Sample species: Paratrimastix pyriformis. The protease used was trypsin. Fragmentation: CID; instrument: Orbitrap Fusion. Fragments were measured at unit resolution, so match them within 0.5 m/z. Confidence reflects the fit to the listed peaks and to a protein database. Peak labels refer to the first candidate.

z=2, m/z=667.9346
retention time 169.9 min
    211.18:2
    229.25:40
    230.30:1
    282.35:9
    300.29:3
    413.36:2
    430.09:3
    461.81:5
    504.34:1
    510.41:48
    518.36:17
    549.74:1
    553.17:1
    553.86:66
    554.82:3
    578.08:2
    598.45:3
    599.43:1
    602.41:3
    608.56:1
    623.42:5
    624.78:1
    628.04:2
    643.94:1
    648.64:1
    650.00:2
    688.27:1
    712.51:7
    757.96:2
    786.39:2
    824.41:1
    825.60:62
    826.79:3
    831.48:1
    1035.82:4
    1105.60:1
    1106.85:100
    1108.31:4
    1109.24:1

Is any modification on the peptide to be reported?
Yes, specifically a TMT 6/10/11-plex tag on the N-terminus.

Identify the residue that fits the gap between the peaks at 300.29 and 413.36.
Peak-to-peak difference 113.07; matches leucine or isoleucine (L/I), residue mass 113.08.

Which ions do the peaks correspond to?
{"b9": 1106.85, "b6": 825.60, "y5": 510.41, "y2": 229.25, "y3-H2O": 282.35, "b5": 712.51, "y6": 623.42, "b8": 1035.82, "b6 iso1": 826.79, "y3": 300.29, "y2-H2O": 211.18, "y4": 413.36}

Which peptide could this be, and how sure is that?
[+229.1629]-VQAALLPLAPL
Chance of being right: 99%